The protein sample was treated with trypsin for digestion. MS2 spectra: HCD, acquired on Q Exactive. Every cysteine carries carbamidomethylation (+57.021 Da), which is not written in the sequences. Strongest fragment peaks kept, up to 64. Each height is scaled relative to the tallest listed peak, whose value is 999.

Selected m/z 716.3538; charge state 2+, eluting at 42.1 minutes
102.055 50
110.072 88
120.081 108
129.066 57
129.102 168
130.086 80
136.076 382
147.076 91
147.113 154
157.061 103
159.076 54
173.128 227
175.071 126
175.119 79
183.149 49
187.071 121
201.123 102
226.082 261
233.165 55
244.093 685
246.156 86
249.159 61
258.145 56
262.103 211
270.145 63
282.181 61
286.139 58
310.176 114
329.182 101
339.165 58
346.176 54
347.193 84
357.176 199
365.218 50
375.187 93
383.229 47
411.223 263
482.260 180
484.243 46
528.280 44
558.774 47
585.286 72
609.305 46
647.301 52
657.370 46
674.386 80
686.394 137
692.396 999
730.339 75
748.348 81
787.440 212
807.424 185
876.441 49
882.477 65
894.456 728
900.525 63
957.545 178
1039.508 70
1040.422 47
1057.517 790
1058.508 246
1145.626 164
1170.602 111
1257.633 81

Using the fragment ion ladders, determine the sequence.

Taking the precursor at m/z 716.3538 with its charge of 2+, we get a neutral mass of 1430.693 Da.

y ions in order from the C-terminus, measured from water plus a proton (19.018):
y1 147.113: +128.095 = K
y2 310.176: +163.063 = Y
y3 411.223: +101.047 = T
y4 482.260: +71.037 = A
y6 692.396: +210.136 = tentatively L/I + P, order unknown
y7 807.424: +115.028 = D
y8 894.456: +87.032 = S
y9 1057.517: +163.061 = Y
y10 1170.602: +113.085 = L/I
y11 1257.633: +87.031 = S
From the last y ion to the whole peptide (MH+): 174.07 = a mass that would fit S + S

Starting from a proton (1.007), the b series reads from the N-terminus:
b2 175.071: +174.064 = a mass that would fit S + S
b3 262.103: +87.032 = S
b4 375.187: +113.084 = L/I

Combined: [gap 174.064]SLYSD[gap 210.136]ATYK. These steps give only the mass of each gap. I and L are not distinguished.

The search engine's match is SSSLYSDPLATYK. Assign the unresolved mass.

174.064 = SS (calculated 174.064)
210.136 = PL (calculated 210.137)
Total: 1430.693 Da calculated, 1430.693 Da from the precursor.

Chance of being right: 99%
Ion assignments:
mz,ion
147.113,y_1
310.176,y_2
411.223,y_3
482.260,y_4
692.396,y_6
807.424,y_7
894.456,y_8
1057.517,y_9
1170.602,y_10
1257.633,y_11
175.071,b_2
262.103,b_3
375.187,b_4
129.102,y_1-H2O
130.086,y_1-NH3
674.386,y_6-H2O
876.441,y_8-H2O
1039.508,y_9-H2O
157.061,b_2-H2O
244.093,b_3-H2O
357.176,b_4-H2O
147.076,a_2
347.193,a_4
173.128,int SL-CO
201.123,int SL
282.181,int PLA
383.229,int PLAT
136.076,imm Y